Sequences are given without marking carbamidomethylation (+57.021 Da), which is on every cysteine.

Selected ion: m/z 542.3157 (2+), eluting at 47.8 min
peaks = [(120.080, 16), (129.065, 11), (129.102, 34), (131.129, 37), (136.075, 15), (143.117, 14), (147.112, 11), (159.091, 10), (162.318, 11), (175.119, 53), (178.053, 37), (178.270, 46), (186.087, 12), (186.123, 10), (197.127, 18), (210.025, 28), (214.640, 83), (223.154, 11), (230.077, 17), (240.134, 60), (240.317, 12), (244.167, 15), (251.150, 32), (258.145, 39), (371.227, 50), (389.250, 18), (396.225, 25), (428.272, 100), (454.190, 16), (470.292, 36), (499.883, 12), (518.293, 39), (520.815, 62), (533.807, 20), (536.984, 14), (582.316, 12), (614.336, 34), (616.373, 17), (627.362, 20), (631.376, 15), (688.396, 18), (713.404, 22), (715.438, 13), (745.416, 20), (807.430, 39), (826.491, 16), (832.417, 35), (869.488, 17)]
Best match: (carb)-TLLVADPRR
Probability: 90%
Modifications: carbamylation on the N-terminus; Molecular formula: C46H82N16O14; Calculated monoisotopic mass: 1082.6196 Da; Mass error: -2.6 ppm; Bond coverage: 5 of 8; Taxon: Mus musculus; Observed mass: 1082.617 Da
Peaks accounted for:
mz,ion
428.272,y3
240.134,b2-H2O
175.119,y1
371.227,b3
258.145,b2
470.292,b4
614.336,y5
713.404,y6
533.807,prec-NH3^2+
826.491,y7

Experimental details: The material is from Mus musculus. Sample details: material: liver; time: adult; extract: 80S ribosome (monosome) proteins. The proteins were cleaved with trypsin. MS2 spectra: HCD, acquired on Orbitrap Fusion Lumos.